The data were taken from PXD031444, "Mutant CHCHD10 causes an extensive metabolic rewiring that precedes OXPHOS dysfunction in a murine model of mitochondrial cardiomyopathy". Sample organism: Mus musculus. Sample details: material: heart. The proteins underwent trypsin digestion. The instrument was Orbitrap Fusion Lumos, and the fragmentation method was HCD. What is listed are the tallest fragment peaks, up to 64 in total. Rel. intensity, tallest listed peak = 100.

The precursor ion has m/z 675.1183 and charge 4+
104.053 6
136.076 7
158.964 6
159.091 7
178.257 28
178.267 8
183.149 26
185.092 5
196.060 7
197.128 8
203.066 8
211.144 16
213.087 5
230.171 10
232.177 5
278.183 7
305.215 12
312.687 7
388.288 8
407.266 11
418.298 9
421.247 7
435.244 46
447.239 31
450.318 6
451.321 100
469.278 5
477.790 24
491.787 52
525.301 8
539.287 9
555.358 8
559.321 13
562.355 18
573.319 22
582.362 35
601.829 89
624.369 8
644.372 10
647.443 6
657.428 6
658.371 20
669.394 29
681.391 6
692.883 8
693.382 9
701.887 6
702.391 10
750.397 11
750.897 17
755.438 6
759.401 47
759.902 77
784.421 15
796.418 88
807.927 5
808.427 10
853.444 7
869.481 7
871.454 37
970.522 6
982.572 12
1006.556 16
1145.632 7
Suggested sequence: [TMTpro]-IHAENLYGISDPLVSDSMK[TMTpro]
Confidence in the match: 99%
Chemical formula: C107[13C]14H195N25[15N]4O37S; Bond coverage: 17 of 18; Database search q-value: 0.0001; Taxon: Mus musculus; Residues whose order the peaks leave open: A3-E4
Fragment assignments: 104.053 is immonium M; 136.076 is immonium Y; 183.149 is internal PL-CO; 185.092 is internal DP-CO; 203.066 is internal SD; 211.144 is internal PL; 213.087 is internal DP; 278.183 is b2++; 305.215 is cleaved tag; 418.298 is b1+; 435.244 is b5++; 451.321 is y1+; 491.787 is b6++; 555.358 is b2+; 573.319 is b7++; 582.362 is y2+; 601.829 is b8++; 658.371 is b9++; 669.394 is y3+; 692.883 is b10-H2O++; 693.382 is b10-H2O++ M+1; 701.887 is b10++; 702.391 is b10++ M+1; 750.397 is b11-H2O++; 750.897 is b11-H2O++ M+1; 755.438 is b4+; 759.401 is b11++; 759.902 is b11++ M+1; 784.421 is y4+; 807.927 is b12++; 808.427 is b12++ M+1; 853.444 is y5-H2O+; 869.481 is b5+; 871.454 is y5+; 970.522 is y6+; 982.572 is b6+; 1145.632 is b7+